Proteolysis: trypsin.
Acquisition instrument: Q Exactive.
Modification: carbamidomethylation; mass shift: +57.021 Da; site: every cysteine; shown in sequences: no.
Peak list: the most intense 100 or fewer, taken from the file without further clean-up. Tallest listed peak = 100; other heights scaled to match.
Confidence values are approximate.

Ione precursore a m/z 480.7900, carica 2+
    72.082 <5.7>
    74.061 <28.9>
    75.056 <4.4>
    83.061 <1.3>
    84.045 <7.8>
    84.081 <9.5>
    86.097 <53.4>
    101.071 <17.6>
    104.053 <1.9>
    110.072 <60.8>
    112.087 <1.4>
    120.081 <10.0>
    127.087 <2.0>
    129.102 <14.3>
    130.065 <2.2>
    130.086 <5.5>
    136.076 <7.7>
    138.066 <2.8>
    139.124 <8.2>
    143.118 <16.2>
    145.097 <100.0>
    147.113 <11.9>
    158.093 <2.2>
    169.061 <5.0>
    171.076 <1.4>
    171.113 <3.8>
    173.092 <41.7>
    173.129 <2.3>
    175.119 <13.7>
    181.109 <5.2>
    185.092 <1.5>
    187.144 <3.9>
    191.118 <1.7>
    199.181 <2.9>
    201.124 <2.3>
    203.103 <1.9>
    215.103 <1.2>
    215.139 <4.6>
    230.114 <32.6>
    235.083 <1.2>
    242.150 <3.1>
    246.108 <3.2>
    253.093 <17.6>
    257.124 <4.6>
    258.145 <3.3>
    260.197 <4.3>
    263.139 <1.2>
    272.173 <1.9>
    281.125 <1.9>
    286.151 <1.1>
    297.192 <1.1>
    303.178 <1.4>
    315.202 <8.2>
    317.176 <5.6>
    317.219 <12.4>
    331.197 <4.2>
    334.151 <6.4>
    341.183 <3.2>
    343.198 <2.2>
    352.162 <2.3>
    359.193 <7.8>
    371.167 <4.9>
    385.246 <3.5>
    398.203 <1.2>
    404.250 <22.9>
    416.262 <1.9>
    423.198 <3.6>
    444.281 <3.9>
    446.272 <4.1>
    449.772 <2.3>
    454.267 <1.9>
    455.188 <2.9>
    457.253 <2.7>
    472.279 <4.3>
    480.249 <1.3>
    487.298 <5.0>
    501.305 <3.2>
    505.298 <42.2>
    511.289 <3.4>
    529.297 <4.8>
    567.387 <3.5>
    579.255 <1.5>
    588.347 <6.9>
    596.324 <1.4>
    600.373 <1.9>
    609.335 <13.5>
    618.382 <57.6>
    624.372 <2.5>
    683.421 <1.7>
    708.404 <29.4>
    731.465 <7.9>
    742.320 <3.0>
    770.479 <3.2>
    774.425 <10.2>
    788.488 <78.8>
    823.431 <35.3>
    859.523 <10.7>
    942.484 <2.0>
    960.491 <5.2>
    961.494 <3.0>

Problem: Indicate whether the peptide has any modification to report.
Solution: No modification to report.

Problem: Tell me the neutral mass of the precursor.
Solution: A neutral mass of 959.565 Da follows from (m/z − 1.00728) × 2.

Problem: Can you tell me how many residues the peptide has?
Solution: The peptide has 10 residues.

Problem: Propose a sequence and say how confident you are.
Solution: TAGIITSGLK, 99%

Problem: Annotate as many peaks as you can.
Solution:
m/z 74.061: a1
m/z 84.081: immonium K-17
m/z 86.097: immonium L/I
m/z 129.102: y1-18
m/z 130.086: y1-17
m/z 143.118: internal GI-28
m/z 145.097: a2
m/z 147.113: y1
m/z 171.113: internal GI
m/z 173.092: b2
m/z 187.144: internal IT-28
m/z 215.139: internal IT
m/z 230.114: b3
m/z 242.150: internal AGI
m/z 246.108: internal TSG
m/z 258.145: internal SGL
m/z 260.197: y2
m/z 315.202: a4
m/z 317.219: y3
m/z 343.198: b4
m/z 359.193: internal ITSG
m/z 385.246: internal GIIT
m/z 404.250: y4
m/z 472.279: precursor-17^2
m/z 505.298: y5
m/z 600.373: y6-18
m/z 618.382: y6
m/z 731.465: y7
m/z 770.479: y8-18
m/z 788.488: y8
m/z 859.523: y9

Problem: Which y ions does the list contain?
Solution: y1, y2, y3, y4, y5, y6, y7, y8 and y9.

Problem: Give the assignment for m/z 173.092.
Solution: m/z 173.092, ion b2, the first 2 residues (TA), charge 1+.